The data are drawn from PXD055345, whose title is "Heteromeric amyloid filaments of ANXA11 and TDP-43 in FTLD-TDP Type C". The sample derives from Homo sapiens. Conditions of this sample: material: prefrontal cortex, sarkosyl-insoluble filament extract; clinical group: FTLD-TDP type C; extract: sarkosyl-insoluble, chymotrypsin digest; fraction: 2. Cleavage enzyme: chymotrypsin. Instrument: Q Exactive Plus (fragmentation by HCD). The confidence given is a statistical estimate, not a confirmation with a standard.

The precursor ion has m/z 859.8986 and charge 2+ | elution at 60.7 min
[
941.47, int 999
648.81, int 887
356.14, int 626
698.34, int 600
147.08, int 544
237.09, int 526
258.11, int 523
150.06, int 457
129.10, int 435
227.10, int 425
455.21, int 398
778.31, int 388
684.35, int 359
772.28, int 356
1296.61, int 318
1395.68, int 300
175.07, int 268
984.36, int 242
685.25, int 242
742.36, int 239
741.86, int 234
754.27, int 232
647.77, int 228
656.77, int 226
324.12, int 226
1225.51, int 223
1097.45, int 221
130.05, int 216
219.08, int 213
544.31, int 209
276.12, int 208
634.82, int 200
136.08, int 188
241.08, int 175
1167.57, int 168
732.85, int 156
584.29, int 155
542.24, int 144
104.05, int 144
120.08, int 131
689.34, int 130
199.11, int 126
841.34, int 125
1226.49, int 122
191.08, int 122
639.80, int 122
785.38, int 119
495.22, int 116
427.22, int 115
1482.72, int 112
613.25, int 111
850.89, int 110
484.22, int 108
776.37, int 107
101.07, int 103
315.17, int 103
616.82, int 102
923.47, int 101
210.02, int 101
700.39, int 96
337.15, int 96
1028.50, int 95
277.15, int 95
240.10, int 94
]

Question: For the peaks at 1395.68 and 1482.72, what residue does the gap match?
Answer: The distance between the peaks is 87.04, which fits the residue mass of serine (S), 87.03.

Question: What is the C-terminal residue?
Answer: Methionine [M].

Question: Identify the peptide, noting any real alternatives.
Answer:
- KGETKSFYPEEVSSM [99%]

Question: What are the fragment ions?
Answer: 104.05: M immonium, 120.08: F immonium, 136.08: Y immonium, 147.08: int SS-CO, 150.06: y1, 175.07: int SS, 199.11: int PE-CO, 219.08: y2-H2O, 227.10: int PE, 237.09: y2, 315.17: b3, 324.12: y3, 356.14: int PEE, 455.21: int PEEV, 495.22: int SFYP, 542.24: int PEEVS, 544.31: b5, 584.29: b10^2+, 639.80: b11-H2O^2+, 648.81: b11^2+, 689.34: b12-H2O^2+, 698.34: b12^2+, 732.85: b13-H2O^2+, 741.86: b13^2+, 742.36: b13^2+ 13C, 776.37: b14-H2O^2+, 785.38: b14^2+, 850.89: prec-H2O^2+, 923.47: b8-H2O, 941.47: b8, 1167.57: b10, 1296.61: b11, 1395.68: b12, 1482.72: b13

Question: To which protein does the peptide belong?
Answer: Heat shock cognate 71 kDa protein (HSPA8, P11142), residues 108 to 122.

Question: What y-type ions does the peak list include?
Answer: y1, y2 and y3.

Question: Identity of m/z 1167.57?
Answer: Ion b10 is the peak at m/z 1167.57: the first 10 residues (KGETKSFYPE), charge 1+.